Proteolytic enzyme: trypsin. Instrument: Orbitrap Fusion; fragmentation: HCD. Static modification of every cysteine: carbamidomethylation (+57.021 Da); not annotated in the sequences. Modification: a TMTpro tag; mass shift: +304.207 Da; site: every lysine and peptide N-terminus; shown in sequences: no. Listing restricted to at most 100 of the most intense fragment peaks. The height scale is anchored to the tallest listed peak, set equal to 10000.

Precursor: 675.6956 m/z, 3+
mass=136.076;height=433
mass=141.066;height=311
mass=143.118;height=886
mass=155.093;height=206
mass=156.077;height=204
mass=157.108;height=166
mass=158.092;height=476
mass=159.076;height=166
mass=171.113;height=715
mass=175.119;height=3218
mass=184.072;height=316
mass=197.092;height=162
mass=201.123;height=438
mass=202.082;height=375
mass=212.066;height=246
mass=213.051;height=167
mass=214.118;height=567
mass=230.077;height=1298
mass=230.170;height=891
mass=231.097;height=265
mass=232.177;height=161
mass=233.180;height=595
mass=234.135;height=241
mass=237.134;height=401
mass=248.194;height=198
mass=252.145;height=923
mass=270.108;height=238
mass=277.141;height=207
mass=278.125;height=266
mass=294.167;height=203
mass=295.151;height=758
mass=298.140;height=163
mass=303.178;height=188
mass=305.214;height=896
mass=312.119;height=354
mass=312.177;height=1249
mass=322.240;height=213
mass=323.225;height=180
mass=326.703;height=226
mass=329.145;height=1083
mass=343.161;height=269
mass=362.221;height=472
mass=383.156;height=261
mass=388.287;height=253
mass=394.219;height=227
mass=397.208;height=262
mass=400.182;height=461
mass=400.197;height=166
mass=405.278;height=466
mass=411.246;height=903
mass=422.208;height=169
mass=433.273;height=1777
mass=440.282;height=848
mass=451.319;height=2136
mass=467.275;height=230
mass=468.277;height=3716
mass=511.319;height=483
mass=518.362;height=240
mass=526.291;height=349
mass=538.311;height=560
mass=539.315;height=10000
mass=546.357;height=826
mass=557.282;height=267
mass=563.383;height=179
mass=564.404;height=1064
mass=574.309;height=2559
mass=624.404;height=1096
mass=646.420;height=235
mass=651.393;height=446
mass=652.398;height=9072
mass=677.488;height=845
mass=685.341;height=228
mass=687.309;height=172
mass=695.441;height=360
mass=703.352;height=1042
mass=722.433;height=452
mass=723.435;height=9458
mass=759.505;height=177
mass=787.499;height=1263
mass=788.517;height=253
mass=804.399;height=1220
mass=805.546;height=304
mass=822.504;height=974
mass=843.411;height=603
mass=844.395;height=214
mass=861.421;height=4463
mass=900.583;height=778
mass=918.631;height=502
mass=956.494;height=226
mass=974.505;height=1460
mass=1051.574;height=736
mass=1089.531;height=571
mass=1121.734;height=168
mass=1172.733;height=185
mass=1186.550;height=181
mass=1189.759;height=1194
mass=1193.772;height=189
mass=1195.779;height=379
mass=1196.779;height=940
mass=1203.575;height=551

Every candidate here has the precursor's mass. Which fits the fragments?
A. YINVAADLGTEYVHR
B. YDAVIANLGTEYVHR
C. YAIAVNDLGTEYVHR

C, peptide YAIAVNDLGTEYVHR. Matched fragment ions of the b and y series: 11 for A, 10 for B and 16 for C.

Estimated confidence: 99%
Fragment assignments: y1 175.119; y2 312.177; y3 411.246; y4 574.309; y5 703.352; y6 804.399; y7 861.421; y8 974.505; y9 1089.531; y10 1203.575; b1 468.277; b2 539.315; b3 652.398; b4 723.435; b5 822.504; b7 1051.574; y1-H2O 157.108; y1-NH3 158.092; y2-H2O 294.167; y2-NH3 295.151; y3-NH3 394.219; y4-NH3 557.282; y5-H2O 685.341; y7-H2O 843.411; y7-NH3 844.395; y7-H2O 2+ 422.208; y8-H2O 956.494; y10-NH3 1186.550; a1 440.282; a2 511.319; a3 624.404; a4 695.441; internal GT-H2O 141.066; internal AV-CO 143.118; internal GT 159.076; internal AV 171.113; internal ND-CO 202.082; internal VN 214.118; internal ND 230.077; internal TE 231.097; internal VH 237.134; internal VND 329.145; internal NDL 343.161; internal AVND 400.182; internal YVH 400.197; imm(Y) 136.076; intact tag 305.214